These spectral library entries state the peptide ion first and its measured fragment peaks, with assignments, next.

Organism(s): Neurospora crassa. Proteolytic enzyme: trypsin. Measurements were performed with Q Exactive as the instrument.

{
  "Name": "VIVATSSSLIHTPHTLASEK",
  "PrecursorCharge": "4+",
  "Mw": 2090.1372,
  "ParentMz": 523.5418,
  "mz_array": [100.076, 108.045, 108.053, 110.072, 129.103, 130.087, 143.118, 145.097, 147.113, 161.092, 171.113, 173.093, 175.119, 185.165, 199.074, 208.685, 208.709, 213.160, 225.088, 235.119, 239.114, 244.092, 251.150, 262.140, 270.144, 290.146, 299.162, 363.188, 412.047, 434.226, 440.212, 505.106, 541.128, 551.786, 648.357, 785.421, 804.427, 882.468, 983.518, 1120.576],
  "intensity_array": [0.031, 1.000, 0.035, 0.240, 0.123, 0.037, 0.221, 0.082, 0.095, 0.030, 0.194, 0.073, 0.076, 0.901, 0.074, 0.090, 0.033, 0.317, 0.029, 0.034, 0.090, 0.026, 0.052, 0.031, 0.026, 0.065, 0.030, 0.072, 0.062, 0.037, 0.028, 0.117, 0.091, 0.089, 0.068, 0.031, 0.025, 0.223, 0.070, 0.087],
  "assignment": ["", "", "", "immonium H", "y1-18", "y1-17", "int(VA-28)", "", "y1", "", "int(VA)", "y3-18^2", "", "a2", "", "", "", "b2", "", "int(PH)", "int(HT)", "", "int(IH)", "", "", "", "", "y3", "", "y4", "", "", "", "y10-18^2", "y6", "y7", "y15^2", "y8", "y9", "y10"]
}
Estimated probability: 99%